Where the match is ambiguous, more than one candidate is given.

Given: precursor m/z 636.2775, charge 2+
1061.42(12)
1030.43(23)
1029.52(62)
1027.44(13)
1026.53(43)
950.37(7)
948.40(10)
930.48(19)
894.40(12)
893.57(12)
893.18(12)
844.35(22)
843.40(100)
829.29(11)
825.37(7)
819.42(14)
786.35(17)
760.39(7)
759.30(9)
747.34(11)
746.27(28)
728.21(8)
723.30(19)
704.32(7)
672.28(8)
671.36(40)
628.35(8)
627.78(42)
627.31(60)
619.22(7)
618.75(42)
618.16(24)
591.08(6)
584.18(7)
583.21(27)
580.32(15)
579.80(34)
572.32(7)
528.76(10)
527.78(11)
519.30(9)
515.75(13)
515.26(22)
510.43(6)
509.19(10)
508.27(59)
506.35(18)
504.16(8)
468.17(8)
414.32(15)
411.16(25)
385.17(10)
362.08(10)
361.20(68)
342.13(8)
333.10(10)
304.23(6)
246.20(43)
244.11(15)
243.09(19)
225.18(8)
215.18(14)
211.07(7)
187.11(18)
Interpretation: EIGEGDYFGER (prob. 0.99)
Modifications: none
Molecular formula: C55H78N14O21
Monoisotopic mass: 1270.5466 Da
Matched intensity: 53%
Bond coverage: 7 of 10
Order not shown by the fragments: E1-I2, G3-E4, E10-R11
Explained peaks: y2 (304.23), y3 (361.20), y4 (508.27), y5 (671.36), y6 (786.35), y7 (843.40), y9 (1029.52), y9++ (515.26), b2 (243.09), y7-H2O (825.37), b2-H2O (225.18), b4-H2O (411.16), b5-H2O (468.17), b6-H2O (583.21), b7-H2O (746.27), b9-H2O (950.37), a2 (215.18), precursor-H2O++ (627.31), y3 isotope (362.08), y4 isotope (509.19), b6-H2O isotope (584.18), y5 isotope (672.28), b7-H2O isotope (747.34), y7 isotope (844.35), y9 isotope (1030.43)

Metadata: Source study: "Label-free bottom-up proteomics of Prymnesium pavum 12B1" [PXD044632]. The biological material was derived from Prymnesium parvum. Protein digestion was performed with trypsin. For these measurements the instrument was Orbitrap Fusion and fragmentation was done by CID. MS2 resolution: low (0.5 m/z tolerance).